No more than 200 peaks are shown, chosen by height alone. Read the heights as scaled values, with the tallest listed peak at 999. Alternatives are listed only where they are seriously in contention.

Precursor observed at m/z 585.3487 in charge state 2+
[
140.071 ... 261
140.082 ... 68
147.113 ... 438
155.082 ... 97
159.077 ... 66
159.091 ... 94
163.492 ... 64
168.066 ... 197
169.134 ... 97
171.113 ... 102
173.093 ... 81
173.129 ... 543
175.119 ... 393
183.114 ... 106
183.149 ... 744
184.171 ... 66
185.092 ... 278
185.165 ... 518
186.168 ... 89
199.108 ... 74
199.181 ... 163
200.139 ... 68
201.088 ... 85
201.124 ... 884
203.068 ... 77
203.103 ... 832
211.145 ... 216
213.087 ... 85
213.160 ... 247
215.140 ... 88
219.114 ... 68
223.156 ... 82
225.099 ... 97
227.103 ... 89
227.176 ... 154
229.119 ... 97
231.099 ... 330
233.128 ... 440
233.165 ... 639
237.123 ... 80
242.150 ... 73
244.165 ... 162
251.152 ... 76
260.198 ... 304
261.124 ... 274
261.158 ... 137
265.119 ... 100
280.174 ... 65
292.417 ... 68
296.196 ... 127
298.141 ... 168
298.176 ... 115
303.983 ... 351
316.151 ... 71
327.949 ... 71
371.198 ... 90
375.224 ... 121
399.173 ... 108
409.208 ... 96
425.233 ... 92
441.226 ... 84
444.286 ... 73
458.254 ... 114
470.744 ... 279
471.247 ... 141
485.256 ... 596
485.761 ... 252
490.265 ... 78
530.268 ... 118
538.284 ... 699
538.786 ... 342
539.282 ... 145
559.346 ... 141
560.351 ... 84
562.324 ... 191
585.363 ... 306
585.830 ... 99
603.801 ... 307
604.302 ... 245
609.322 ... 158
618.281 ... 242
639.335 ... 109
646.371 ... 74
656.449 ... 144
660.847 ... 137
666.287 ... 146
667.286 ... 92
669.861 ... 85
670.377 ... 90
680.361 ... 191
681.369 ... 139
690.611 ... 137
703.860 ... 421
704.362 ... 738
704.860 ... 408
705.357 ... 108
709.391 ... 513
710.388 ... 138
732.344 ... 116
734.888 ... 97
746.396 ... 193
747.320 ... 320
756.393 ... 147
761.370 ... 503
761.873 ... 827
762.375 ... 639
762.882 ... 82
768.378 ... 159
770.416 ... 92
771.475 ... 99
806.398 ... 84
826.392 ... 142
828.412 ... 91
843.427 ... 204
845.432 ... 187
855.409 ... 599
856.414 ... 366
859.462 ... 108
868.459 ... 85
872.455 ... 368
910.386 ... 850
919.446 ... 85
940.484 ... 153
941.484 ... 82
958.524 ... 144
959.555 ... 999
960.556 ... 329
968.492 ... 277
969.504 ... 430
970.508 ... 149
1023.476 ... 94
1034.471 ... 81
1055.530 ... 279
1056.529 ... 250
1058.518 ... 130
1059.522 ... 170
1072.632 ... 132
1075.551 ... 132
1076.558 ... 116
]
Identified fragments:
* 175.119 = y1 +R
* 656.449 = y6
* 771.475 = y7 +D
* 959.555 = y9 +ST
* 1072.632 = y10 +I
* 211.145 = b2 +PI
* 298.176 = b3 +S
* 183.149 = a2
* 960.556 = y9 13C
Candidate peptides:
* PISTDVIVLGR | 0.70
* something unlisted | 0.30
Measured neutral mass: 1168.683 Da

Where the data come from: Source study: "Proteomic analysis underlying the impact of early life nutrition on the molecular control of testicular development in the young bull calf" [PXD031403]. Sample: Bos taurus. Conditions of this sample: material: testes parenchyma. For digestion, trypsin was used. The spectra come from Q Exactive, and fragmentation was by HCD.